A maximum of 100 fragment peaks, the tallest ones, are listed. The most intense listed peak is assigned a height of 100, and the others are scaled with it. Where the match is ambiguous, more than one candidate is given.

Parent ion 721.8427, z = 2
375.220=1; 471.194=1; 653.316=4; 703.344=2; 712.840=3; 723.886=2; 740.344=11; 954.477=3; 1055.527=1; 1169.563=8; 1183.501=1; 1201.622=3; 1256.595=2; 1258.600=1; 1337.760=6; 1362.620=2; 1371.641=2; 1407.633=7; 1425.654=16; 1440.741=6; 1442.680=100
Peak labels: 375.220 = y3, 653.316 = y5, 740.344 = y6, 954.477 = y7, 1055.527 = y8, 1169.563 = y9, 1256.595 = y10, 703.344 = b5, 1183.501 = b9, 471.194 = b4-18, 712.840 = parent-18^2+, 1442.680 = parent
Potential peptides:
1. WSNTK[+86.0368]SYDDLK (90%)
Mods: hydroxyisobutyrylation on K5
Calculated monoisotopic mass: 1441.6725 Da
Precursor error: -1.2 ppm
Explained intensity: 75%
Neutral mass: 1441.671 Da

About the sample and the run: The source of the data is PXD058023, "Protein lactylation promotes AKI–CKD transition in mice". The sample was taken from Mus musculus. Digestion protease: trypsin. The mass spectrometer was timsTOF Pro. Fragments with a clear isotope pattern were recalculated as singly charged ions.